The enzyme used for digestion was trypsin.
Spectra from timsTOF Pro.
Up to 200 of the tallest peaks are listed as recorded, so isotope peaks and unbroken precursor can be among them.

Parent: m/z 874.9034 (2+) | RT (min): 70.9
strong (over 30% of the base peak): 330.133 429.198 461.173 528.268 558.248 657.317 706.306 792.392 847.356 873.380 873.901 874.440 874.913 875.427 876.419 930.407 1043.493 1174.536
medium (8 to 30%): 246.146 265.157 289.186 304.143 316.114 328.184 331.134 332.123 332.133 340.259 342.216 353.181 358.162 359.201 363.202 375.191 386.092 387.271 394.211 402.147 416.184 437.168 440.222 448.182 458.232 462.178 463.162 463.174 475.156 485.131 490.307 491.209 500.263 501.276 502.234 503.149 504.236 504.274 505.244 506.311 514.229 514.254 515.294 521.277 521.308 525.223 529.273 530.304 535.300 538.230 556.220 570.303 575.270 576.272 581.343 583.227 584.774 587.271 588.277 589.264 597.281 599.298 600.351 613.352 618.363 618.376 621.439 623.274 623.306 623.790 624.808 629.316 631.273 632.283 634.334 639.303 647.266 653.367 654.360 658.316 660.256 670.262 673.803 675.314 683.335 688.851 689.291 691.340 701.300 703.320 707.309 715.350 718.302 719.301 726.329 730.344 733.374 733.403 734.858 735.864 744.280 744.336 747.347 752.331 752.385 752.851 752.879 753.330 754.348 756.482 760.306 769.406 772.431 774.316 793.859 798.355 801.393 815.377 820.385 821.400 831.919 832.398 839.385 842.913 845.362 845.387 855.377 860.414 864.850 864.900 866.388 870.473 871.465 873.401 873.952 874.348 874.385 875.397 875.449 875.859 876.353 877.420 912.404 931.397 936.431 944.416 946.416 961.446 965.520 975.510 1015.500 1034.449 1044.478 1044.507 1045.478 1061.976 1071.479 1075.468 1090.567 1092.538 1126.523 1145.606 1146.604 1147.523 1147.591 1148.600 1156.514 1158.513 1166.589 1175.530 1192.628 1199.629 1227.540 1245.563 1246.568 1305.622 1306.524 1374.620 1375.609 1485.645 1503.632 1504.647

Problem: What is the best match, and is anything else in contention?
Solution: VAEDLESEGLMAEEVQ [99%]

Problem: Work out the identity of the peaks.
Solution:
  246.146 y2
  316.114 internal AED
  330.133 internal AEE
  331.134 internal AEE M+1
  358.162 y3-NH3
  375.191 y3
  429.198 internal AEDL
  461.173 internal MAEE
  462.178 internal MAEE M+1
  504.236 y4
  528.268 b5
  529.273 b5 M+1
  558.248 y5-NH3
  575.270 y5
  576.272 y5 M+1
  629.316 a6
  639.303 b6-H2O
  657.317 b6
  658.316 b6 M+1
  689.291 y6-NH3
  706.306 y6
  707.309 y6 M+1
  726.329 b7-H2O
  744.336 b7
  801.393 y7-H2O
  855.377 b8-H2O
  866.388 precursor-NH3++
  912.404 b9-H2O
  930.407 b9
  1015.500 a10
  1043.493 b10
  1075.468 y10-NH3
  1156.514 b11-H2O
  1174.536 b11
  1175.530 b11 M+1
  1227.540 b12-H2O
  1245.563 b12
  1246.568 b12 M+1
  1374.620 b13
  1485.645 b14-H2O
  1503.632 b14
  1504.647 b14 M+1

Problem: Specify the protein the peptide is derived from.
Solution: Spectrin alpha chain, non-erythrocytic 1 (SPTAN1, Q13813), residues 1153 to 1168.

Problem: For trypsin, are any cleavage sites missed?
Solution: Missed cleavages: none.